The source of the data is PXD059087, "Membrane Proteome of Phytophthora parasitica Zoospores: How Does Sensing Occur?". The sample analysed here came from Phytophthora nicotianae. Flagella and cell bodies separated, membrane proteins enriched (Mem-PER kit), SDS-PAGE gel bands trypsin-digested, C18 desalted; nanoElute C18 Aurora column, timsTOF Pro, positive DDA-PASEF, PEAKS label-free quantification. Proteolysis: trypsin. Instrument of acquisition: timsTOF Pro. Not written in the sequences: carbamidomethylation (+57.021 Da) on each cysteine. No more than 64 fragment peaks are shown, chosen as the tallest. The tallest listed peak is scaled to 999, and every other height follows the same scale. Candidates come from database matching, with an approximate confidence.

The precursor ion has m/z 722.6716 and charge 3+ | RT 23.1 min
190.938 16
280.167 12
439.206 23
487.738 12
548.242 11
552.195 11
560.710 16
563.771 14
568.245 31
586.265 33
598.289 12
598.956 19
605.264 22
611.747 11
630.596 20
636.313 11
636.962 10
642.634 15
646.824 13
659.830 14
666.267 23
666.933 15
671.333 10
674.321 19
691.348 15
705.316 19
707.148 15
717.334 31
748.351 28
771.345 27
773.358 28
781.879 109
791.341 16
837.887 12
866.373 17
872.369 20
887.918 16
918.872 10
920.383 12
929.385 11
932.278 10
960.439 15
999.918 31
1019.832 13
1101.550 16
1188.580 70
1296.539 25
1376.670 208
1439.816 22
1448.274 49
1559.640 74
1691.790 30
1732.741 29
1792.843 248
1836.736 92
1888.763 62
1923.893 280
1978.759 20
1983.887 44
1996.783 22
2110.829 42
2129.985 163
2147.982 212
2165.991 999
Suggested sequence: ELMTEWSTSKPQVTDEER (99%)
Mods: none
Calculated monoisotopic mass: 2164.9947 Da
Error: -0.8 ppm
Share of listed intensity explained: 31%
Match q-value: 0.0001
Measured neutral mass: 2164.993 Da
Order taken from the database: E1-L2, S7-T8, K10-Q12, V13-T14, D15-R18
What each peak is:
190.938 16 ?
280.167 12 ?
439.206 23 ?
487.738 12 ?
548.242 11 y4
552.195 11 ?
560.710 16 ?
563.771 14 ?
568.245 31 ?
586.265 33 b5-18
598.289 12 y15^3+
598.956 19 ?
605.264 22 ?
611.747 11 ?
630.596 20 ?
636.313 11 y11-18^2+
636.962 10 ?
642.634 15 ?
646.824 13 ?
659.830 14 ?
666.267 23 ?
666.933 15 ?
671.333 10 ?
674.321 19 ?
691.348 15 ?
705.316 19 ?
707.148 15 ?
717.334 31 ?
748.351 28 y6
771.345 27 ?
773.358 28 y13-17^2+
781.879 109 y13^2+
791.341 16 ?
837.887 12 y14-17^2+
866.373 17 ?
872.369 20 ?
887.918 16 y15-18^2+
918.872 10 ?
920.383 12 ?
929.385 11 ?
932.278 10 ?
960.439 15 ?
999.918 31 ?
1019.832 13 ?
1101.550 16 y9
1188.580 70 y10
1296.539 25 ?
1376.670 208 y12
1439.816 22 ?
1448.274 49 ?
1559.640 74 ?
1691.790 30 y14
1732.741 29 ?
1792.843 248 y15
1836.736 92 ?
1888.763 62 ?
1923.893 280 y16
1978.759 20 ?
1983.887 44 ?
1996.783 22 ?
2110.829 42 ?
2129.985 163 ?
2147.982 212 ?
2165.991 999 ?